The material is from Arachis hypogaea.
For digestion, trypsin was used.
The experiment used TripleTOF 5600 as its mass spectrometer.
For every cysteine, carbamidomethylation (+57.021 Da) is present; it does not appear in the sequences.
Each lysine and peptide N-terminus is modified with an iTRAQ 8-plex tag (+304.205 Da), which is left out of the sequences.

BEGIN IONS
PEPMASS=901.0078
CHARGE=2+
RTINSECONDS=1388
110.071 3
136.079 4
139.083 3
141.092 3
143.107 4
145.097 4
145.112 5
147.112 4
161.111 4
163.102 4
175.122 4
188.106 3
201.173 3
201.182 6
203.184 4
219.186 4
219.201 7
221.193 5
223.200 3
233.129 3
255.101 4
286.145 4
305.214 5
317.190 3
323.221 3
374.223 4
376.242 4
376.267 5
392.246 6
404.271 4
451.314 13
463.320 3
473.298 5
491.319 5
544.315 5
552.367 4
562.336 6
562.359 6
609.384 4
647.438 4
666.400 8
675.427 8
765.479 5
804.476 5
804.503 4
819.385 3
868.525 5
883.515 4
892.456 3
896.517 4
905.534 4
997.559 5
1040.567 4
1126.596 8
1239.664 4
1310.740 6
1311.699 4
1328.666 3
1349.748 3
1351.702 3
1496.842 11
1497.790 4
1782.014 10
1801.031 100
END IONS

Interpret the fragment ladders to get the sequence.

The neutral mass calculated from the precursor m/z 901.0078 and charge 2+ is 1800.001 Da.

y ladder from the C-terminus, baseline water + proton = 19.018:
y1 451.314: +432.296 = K(+304.21)
y2 552.367: +101.053 = T
y3 609.384: +57.017 = G
y4 666.400: +57.016 = G
y5 765.479: +99.079 = V
y6 896.517: +131.038 = M
y7 997.559: +101.042 = T
y8 1126.596: +129.037 = E
Subtract the last y ion from the whole peptide (MH+): 674.41 = an unresolved gap

b ladder from the N-terminus, baseline proton = 1.007:
b1 392.246: +391.239 = S with the terminal +304.21
b2 491.319: +99.073 = V
b3 562.359: +71.040 = A
b4 675.427: +113.068 = L/I
b5 804.476: +129.049 = E
b6 905.534: +101.058 = T

The peptide in the match is SVAIETMVGGTK, at 1800.028 Da by calculation. The steps do not tell L from I, so the letters chosen there are not shown by the ladders.

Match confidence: very strong
Fragment ions:
* 305.214 = cleaved tag
* 392.246 = b1
* 451.314 = y1
* 463.320 = a2
* 473.298 = b2-H2O
* 491.319 = b2
* 552.367 = y2
* 562.359 = b3
* 609.384 = y3
* 647.438 = a4
* 666.400 = y4
* 675.427 = b4
* 765.479 = y5
* 804.476 = b5
* 896.517 = y6
* 905.534 = b6
* 997.559 = y7
* 1126.596 = y8
* 1310.740 = y10
* 1801.031 = p